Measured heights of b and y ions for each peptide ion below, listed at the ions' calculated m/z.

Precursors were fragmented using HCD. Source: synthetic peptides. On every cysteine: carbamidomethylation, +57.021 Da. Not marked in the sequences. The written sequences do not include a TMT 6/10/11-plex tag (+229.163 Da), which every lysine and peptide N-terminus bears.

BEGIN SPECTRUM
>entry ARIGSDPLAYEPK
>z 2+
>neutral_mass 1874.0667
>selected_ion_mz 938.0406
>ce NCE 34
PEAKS
pk 301.207 2 b_1
pk 376.276 12 y_1
pk 415.240 2 b_6(2+)
pk 457.308 5 b_2
pk 473.328 65 y_2
pk 555.827 2 b_9(2+)
pk 570.393 9 b_3
pk 602.371 6 y_3
pk 701.880 2 b_11(2+)
pk 765.434 5 y_4
pk 829.473 100 b_6
pk 836.472 4 y_5
pk 1046.608 30 y_7
pk 1110.647 3 b_9
pk 1402.753 5 b_11
END SPECTRUM

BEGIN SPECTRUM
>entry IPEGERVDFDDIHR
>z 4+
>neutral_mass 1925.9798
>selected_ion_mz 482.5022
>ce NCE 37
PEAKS
pk 156.593 22 y_2(2+)
pk 175.119 44 y_1
pk 213.135 17 y_3(2+)
pk 270.648 6 y_4(2+)
pk 312.178 84 y_2
pk 328.162 2 y_5(2+)
pk 343.254 85 b_1
pk 425.262 25 y_3
pk 456.261 10 b_6(2+)
pk 505.795 3 b_7(2+)
pk 540.289 24 y_4
pk 563.309 100 b_8(2+)
pk 569.350 8 b_3
pk 586.794 1 y_9(2+)
pk 626.371 4 b_4
pk 636.843 15 b_9(2+)
pk 655.316 11 y_5
pk 679.826 10 y_11(2+)
pk 694.356 37 b_10(2+)
pk 744.347 6 y_12(2+)
pk 751.870 57 b_11(2+)
pk 755.414 3 b_5
pk 792.874 3 y_13(2+)
pk 802.384 4 y_6
pk 808.412 1 b_12(2+)
pk 917.411 3 y_7
pk 1016.480 1 y_8
END SPECTRUM

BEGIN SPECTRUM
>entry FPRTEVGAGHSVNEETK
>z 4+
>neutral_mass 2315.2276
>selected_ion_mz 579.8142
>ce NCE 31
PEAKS
pk 239.165 3 y_2(2+)
pk 376.276 51 y_1
pk 425.229 5 y_5(2+)
pk 427.902 52 b_10(3+)
pk 430.745 3 b_5(2+)
pk 456.912 100 b_11(3+)
pk 477.323 56 y_2
pk 486.258 3 y_12(3+)
pk 489.935 16 b_12(3+)
pk 527.949 54 b_13(3+)
pk 544.309 16 b_8(2+)
pk 570.964 46 b_14(3+)
pk 606.366 54 y_3
pk 613.978 34 b_15(3+)
pk 641.349 56 b_10(2+)
pk 647.339 4 y_16(3+)
pk 684.865 41 b_11(2+)
pk 734.399 27 b_12(2+)
pk 735.409 48 y_4
pk 791.420 14 b_13(2+)
pk 849.452 84 y_5
pk 948.520 12 y_6
pk 1035.552 5 y_7
END SPECTRUM

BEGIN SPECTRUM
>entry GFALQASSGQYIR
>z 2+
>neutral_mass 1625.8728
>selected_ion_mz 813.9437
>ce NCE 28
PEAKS
pk 175.119 100 y_1
pk 287.192 46 b_1
pk 288.203 14 y_2
pk 434.260 80 b_2
pk 451.266 11 y_3
pk 505.297 85 b_3
pk 618.381 71 b_4
pk 636.346 12 y_5
pk 670.852 13 y_12(2+)
pk 723.378 17 y_6
pk 746.440 69 b_5
pk 810.410 34 y_7
pk 817.477 42 b_6
pk 881.448 46 y_8
pk 904.509 21 b_7
pk 1009.506 42 y_9
pk 1048.562 9 b_9
pk 1122.590 29 y_10
pk 1176.621 20 b_10
pk 1193.627 24 y_11
pk 1339.684 12 b_11
pk 1452.768 13 b_12
END SPECTRUM